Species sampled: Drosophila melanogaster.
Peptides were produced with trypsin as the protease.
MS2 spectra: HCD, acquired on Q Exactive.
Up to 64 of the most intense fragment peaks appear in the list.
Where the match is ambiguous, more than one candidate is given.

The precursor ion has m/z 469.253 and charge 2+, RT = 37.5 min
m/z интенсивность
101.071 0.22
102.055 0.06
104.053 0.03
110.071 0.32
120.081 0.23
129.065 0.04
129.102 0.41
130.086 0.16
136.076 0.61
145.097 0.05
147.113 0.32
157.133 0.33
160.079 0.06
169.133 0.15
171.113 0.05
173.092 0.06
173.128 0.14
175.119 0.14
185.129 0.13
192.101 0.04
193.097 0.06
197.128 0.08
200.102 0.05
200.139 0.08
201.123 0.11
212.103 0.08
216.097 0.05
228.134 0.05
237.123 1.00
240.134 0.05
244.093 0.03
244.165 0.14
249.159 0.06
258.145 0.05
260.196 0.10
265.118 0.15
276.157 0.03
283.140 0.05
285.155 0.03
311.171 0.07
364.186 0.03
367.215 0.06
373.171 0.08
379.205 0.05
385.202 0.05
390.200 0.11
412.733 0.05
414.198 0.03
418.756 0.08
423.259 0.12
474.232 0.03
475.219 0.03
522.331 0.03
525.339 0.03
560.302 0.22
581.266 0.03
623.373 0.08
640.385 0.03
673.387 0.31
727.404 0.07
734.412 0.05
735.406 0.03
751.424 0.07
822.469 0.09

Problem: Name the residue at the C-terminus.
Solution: K, that is, lysine.

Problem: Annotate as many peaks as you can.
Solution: y(1) = 147.113, y(2) = 276.157, y(3) = 390.200, y(5) = 560.302, y(6) = 673.387, b(2) = 265.118, y(1)-18 = 129.102, y(1)-17 = 130.086, y(2)-18 = 258.145, y(3)-17 = 373.171, a(2) = 237.123, internal-LG = 171.113, internal-LN-28 = 200.139, internal-NE-28 = 216.097, internal-LN = 228.134, internal-NE = 244.093, internal-GLN = 285.155, internal-GLNE = 414.198, imm(E) = 102.055, imm(Y) = 136.076

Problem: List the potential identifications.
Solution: TYLGLNEK (99%)

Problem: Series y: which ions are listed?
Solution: y1, y2, y3, y5 and y6.